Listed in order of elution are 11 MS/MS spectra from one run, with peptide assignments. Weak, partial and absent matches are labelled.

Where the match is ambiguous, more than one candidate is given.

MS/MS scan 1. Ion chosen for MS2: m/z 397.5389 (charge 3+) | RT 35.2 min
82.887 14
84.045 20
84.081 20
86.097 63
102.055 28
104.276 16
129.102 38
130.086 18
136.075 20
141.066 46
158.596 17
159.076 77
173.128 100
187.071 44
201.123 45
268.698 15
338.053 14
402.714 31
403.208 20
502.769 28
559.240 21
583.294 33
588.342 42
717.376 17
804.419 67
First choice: GESLSEGDRLK, probability 0.90
Interpreted peaks: {"internal SL-28": 173.128, "a2": 159.076, "y7": 804.419, "imm. L/I": 86.097, "internal SL": 201.123, "b2": 187.071, "y5": 588.342, "y1-18": 129.102, "y7^2": 402.714, "imm. E": 102.055, "y9^2": 502.769, "imm. E-18": 84.045, "imm. K-17": 84.081, "y1-17": 130.086, "y6": 717.376}

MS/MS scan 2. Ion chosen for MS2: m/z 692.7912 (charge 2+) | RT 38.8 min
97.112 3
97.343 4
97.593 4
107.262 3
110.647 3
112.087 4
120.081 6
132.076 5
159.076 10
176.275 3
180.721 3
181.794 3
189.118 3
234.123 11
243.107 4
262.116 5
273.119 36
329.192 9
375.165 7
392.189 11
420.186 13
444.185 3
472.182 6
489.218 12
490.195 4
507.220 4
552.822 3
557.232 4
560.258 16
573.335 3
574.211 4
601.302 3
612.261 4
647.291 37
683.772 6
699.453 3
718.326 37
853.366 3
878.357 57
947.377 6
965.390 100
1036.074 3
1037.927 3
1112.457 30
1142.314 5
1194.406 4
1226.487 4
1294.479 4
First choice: TGNFSC[Carbamidomethyl]ASAC[Carbamidomethyl]GPR, probability 0.99
Interpreted peaks: {"y9": 965.390, "y8": 878.357, "y7": 718.326, "y6": 647.291, "b3": 273.119, "y10": 1112.457, "y5": 560.258, "b4": 420.186, "y4": 489.218, "a4": 392.189, "internal NF-28": 234.123, "b2": 159.076, "y3": 329.192, "imm. F": 120.081, "y9-18": 947.377, "internal NF": 262.116, "imm. R-17": 112.087, "b5": 507.220, "y11": 1226.487, "b5-17": 490.195}

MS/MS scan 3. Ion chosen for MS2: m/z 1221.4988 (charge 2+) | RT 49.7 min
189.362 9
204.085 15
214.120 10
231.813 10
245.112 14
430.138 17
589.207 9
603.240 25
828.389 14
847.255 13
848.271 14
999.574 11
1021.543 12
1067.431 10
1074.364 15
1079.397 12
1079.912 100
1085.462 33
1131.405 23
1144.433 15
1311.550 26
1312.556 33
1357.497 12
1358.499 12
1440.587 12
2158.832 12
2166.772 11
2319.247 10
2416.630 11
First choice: VGGAPGC[Carbamidomethyl]DQC[Carbamidomethyl]EPEPC[Carbamidomethyl]PKPC[Carbamidomethyl]TPE, probability 0.90
Interpreted peaks: {"y9": 1085.462, "y11 M+1": 1312.556, "y11": 1311.550, "y5": 603.240, "b11": 1131.405, "y7": 828.389, "y2": 245.112, "y18^2": 1079.397, "b13 M+1": 1358.499, "b13": 1357.497, "y12": 1440.587, "y9-18": 1067.431, "b3": 214.120}

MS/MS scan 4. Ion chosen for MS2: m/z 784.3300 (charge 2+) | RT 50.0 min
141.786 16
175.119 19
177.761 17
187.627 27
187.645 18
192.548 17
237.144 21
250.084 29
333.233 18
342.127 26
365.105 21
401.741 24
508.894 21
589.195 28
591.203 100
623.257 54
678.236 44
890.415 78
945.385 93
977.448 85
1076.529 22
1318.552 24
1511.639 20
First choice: KNC[Carbamidomethyl]GYPGISPEDC[Carbamidomethyl]A, probability 0.90
Interpreted peaks: {"y5": 591.203, "y9": 945.385, "b9": 977.448, "b8": 890.415, "b5": 623.257, "y6": 678.236, "y2": 250.084, "internal PED": 342.127, "b12": 1318.552, "y3": 365.105}

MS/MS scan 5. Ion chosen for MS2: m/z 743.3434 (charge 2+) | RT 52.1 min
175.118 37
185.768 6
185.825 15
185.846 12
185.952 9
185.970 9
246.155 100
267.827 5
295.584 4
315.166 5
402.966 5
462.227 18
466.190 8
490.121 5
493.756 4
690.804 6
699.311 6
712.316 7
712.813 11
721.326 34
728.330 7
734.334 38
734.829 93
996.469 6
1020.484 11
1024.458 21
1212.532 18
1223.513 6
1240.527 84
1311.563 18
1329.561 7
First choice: no confident match

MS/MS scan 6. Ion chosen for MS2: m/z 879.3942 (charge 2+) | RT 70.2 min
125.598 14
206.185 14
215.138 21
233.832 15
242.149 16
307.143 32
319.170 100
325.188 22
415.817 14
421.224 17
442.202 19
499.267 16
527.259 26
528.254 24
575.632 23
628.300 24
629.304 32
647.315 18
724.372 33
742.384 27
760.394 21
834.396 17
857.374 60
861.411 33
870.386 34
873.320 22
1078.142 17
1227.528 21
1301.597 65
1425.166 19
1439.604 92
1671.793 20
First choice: not identified

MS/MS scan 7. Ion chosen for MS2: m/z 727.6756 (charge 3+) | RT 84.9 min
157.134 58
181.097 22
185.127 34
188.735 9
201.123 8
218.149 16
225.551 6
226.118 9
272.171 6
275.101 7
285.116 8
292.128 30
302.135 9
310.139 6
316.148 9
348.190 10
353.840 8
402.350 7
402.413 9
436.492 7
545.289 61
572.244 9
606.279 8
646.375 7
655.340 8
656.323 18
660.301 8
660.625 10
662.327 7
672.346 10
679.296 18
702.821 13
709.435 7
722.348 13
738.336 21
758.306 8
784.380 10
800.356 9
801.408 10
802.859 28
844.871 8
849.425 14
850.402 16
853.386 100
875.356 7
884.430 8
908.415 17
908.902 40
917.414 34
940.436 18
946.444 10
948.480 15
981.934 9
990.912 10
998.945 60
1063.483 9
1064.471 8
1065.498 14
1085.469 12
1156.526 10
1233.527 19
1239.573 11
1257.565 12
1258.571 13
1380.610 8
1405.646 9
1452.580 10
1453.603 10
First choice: ALYQTEAFTADFQQPTEAK, carrying a sodium ion in place of a proton (+21.982 Da) at an undetermined site, probability 0.90
Interpreted peaks: {"y15^2": 853.386, "y5": 545.289, "y17^2": 998.945, "a2": 157.134, "y16-17^2": 908.902, "b2": 185.127, "y16^2": 917.414, "internal YQ": 292.128, "y14^2": 802.859, "y13^2": 738.336, "b11": 1233.527, "y6-17": 656.323, "y16-18^2": 908.415, "y2": 218.149, "y8": 948.480, "y11 M+1": 1258.571, "y12^2": 702.821, "y11": 1257.565, "y9": 1085.469, "y11-18": 1239.573, "y10": 1156.526, "y7-17": 784.380, "b3": 348.190, "y7": 801.408, "internal TEA": 302.135, "internal QP": 226.118, "y6-18": 655.340, "y15-17^2": 844.871, "b12": 1380.610, "y2-17": 201.123}

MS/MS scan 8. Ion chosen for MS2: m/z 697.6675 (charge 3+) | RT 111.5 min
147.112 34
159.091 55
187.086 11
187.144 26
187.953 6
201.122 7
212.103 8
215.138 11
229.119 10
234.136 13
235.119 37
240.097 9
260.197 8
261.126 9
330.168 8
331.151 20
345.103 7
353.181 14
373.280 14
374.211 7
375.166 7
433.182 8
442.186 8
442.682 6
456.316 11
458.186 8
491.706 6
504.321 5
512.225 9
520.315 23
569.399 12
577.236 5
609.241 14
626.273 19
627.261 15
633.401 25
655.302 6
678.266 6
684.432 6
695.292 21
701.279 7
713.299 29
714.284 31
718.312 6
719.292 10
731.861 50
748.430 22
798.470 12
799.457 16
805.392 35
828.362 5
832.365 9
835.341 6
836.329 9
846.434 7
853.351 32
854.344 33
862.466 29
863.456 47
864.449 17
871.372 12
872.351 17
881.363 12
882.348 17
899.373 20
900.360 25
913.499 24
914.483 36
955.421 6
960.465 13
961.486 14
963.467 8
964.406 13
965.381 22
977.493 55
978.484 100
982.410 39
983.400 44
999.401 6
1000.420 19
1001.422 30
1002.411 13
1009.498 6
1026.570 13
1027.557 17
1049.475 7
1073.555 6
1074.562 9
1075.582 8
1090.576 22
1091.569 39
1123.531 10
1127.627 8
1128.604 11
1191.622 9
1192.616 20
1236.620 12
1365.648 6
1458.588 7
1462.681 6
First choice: HPNYNSWTLDN[Deamidated]DIM[Oxidation]LIK, probability 0.98
Interpreted peaks: {"y8": 978.484, "imm. W": 159.091, "y7": 863.456, "b8-17": 983.400, "b8-18": 982.410, "y9": 1091.569, "b2": 235.119, "y8-64": 914.483, "y1": 147.112, "b6": 713.299, "y3^2": 187.144, "y5": 633.401, "y4": 520.315, "y6": 748.430, "b6-18": 695.292, "b7": 899.373, "y10": 1192.616, "b3-18": 331.151, "b8": 1000.420, "b5": 626.273, "b7-17": 882.348, "y7-64": 799.457, "b5-17": 609.241, "y3": 373.280, "y8-18": 960.465, "y5-64": 569.399, "b7-18": 881.363, "internal TL": 215.138, "y4-64": 456.316, "internal LD": 229.119, "internal IM[Oxidation]": 261.126, "b4": 512.225, "internal PN": 212.103, "internal TLD": 330.168, "y2": 260.197, "y7-17": 846.434, "internal LD-28": 201.122, "b12": 1458.588, "internal IM[Oxidation]L": 374.211, "internal PNY": 375.166, "y9-18": 1073.555, "b8-18^2": 491.706, "y6-64": 684.432}

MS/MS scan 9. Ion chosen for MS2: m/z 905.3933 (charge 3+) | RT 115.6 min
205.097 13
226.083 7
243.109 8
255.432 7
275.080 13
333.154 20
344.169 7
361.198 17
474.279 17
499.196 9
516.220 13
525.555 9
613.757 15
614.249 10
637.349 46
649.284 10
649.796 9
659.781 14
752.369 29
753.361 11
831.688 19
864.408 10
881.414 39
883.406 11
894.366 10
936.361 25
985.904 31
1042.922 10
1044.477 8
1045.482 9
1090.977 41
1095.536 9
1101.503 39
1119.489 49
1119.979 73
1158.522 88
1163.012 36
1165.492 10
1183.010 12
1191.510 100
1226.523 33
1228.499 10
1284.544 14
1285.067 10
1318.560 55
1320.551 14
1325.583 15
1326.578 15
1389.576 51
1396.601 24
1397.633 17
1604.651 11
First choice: FGQGSGPIVMDDVAC[Carbamidomethyl]GGYEDYLWR with a sodium ion in place of a proton (+21.982 Da); the site is not settled, probability 0.90
Interpreted peaks: {"y21^2": 1191.510, "y9": 1158.522, "y10": 1318.560, "y11": 1389.576, "y19^2": 1119.489, "y4": 637.349, "y18^2": 1090.977, "y8": 1101.503, "y6": 881.414, "y20^2": 1163.012, "b12": 1226.523, "y16^2": 985.904, "y5": 752.369, "y15^2": 936.361, "b14": 1396.601, "b3": 333.154, "y3": 474.279, "y2": 361.198, "b13 M+1": 1326.578, "b13": 1325.583, "y10^2": 659.781, "b6-18": 516.220, "b2": 205.097, "internal C[Carbamidomethyl]GG": 275.080, "y21-17^2": 1183.010, "b7-17": 614.249, "y7 M+1": 1045.482, "y7": 1044.477, "internal GQG": 243.109, "y2-17": 344.169}

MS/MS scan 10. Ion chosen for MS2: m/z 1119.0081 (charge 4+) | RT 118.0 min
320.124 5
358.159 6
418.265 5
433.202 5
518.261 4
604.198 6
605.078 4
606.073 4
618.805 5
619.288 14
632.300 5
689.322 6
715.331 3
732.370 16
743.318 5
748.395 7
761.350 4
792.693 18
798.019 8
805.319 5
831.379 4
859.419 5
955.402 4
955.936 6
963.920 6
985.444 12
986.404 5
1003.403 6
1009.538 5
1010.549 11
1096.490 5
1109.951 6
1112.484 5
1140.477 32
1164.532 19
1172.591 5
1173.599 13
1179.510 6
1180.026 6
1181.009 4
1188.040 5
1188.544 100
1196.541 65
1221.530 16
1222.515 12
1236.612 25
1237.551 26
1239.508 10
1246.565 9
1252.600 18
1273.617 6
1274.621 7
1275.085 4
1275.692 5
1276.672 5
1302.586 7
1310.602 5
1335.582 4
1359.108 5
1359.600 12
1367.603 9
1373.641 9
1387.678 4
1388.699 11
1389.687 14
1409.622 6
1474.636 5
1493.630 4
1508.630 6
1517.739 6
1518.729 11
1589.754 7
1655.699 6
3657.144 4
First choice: FDGLWIDM[Oxidation]NEPSSFVN[Deamidated]GAVPSGC[Carbamidomethyl]SDATLNHPPYMPYLEAR with an M+1 precursor, probability 0.70 or FDGLWIDM[Oxidation]NEPSSFVNGAVPSGC[Carbamidomethyl]SDATLNHPPYMPYLEAR with an M+2 precursor, probability 0.15
A deamidated peptide is hard to tell from a heavier isotope of the unmodified one.
Interpreted peaks, assuming the first: {"y21^2": 1188.544, "y10": 1236.612, "y21^3": 792.693, "b6": 732.370, "b5": 619.288, "y25^2": 1359.600, "y11": 1373.641, "y6": 748.395, "y21-17^2": 1180.026, "y23^2": 1273.617, "b14": 1655.699, "internal PSGC[Carbamidomethyl]SD": 604.198, "b13": 1508.630, "y19^2": 1096.490, "y10^2": 618.805, "b4": 433.202, "b3": 320.124, "internal PSSFV": 518.261}

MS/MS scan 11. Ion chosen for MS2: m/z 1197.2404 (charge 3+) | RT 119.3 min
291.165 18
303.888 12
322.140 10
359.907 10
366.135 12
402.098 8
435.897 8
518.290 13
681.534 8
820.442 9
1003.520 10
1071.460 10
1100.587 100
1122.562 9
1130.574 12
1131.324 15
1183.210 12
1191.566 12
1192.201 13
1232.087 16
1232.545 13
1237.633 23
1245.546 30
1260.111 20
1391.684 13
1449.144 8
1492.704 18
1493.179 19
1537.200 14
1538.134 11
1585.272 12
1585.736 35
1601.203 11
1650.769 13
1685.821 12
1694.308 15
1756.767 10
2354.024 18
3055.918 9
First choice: YGTVWSDYVGGTQGDLEEIFLHPGESVIQVSGK with a sodium ion in place of a proton (+21.982 Da); the site is not settled, probability 0.40
Interpreted peaks: {"y11": 1100.587, "b22^2": 1245.546, "y12": 1237.633, "y24^2": 1260.111, "y3": 291.165, "y5": 518.290, "y29^2": 1585.272, "precursor-17^3": 1191.566, "y10": 1003.520, "b3": 322.140, "b9": 1071.460}

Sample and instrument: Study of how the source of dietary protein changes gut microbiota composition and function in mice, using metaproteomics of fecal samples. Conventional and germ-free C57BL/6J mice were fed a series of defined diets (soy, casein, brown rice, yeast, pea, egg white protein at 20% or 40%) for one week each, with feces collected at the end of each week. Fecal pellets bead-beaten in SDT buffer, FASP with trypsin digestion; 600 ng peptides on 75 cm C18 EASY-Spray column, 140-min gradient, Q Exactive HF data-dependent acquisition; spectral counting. Sample details: strain: C57BL/6J; material: feces; treatment: 20% casein protein diet. Proteins were digested with trypsin. Instrument = Q Exactive HF; fragmentation = HCD.